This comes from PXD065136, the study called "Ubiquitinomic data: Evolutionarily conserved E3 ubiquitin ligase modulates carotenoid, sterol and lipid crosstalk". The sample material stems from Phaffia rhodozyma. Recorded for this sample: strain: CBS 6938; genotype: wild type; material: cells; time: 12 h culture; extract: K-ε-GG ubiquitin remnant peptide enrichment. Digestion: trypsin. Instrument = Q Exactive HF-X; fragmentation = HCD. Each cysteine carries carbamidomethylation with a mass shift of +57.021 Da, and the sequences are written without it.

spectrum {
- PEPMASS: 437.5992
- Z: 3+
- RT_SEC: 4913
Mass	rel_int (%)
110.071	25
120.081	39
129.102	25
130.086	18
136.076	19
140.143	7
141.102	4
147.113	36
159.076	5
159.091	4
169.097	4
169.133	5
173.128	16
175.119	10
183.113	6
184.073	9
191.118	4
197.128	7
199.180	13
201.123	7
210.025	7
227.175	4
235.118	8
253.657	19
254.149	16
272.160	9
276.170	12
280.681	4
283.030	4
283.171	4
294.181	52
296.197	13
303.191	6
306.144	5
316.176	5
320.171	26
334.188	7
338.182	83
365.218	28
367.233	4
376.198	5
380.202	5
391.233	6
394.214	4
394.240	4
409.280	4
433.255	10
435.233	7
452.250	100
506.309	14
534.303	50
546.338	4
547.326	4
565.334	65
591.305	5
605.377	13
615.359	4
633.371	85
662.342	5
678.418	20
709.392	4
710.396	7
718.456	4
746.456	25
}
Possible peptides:
1) SIHPVVIISAFK [99%]
Elemental formula: C63H103N15O15
Calculated mass: 1309.7758 Da
Mass error: -0.0 ppm
Matched intensity: 85%
Cleavages seen: 10 of 11
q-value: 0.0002
Source protein: T-complex protein 1 subunit gamma (A0A0F7SS36)
Residues: 114-125
Protein's organism: Phaffia rhodozyma
Measured neutral mass: 1309.776 Da
Ion assignments: immonium H 110.071, immonium F 120.081, y1-H2O 129.102, y1-NH3 130.086, y1 147.113, internal SA 159.076, internal PV-CO 169.133, a2 173.128, y3 2+ 183.113, internal PV 197.128, internal II-CO 199.180, b2 201.123, internal II 227.175, internal HP 235.118, internal ISA-H2O 254.149, internal ISA 272.160, y2-H2O 276.170, y5 2+ 283.171, y2 294.181, internal PVV 296.197, internal SAF 306.144, b3-H2O 320.171, internal HPV 334.188, b3 338.182, y3 365.218, internal PVVI 409.280, internal HPVV 433.255, b4 435.233, y4 452.250, a5 506.309, b5 534.303, y5-H2O 547.326, y5 565.334, a6 605.377, b6-H2O 615.359, b6 633.371, y6 678.418, a7 718.456, b7 746.456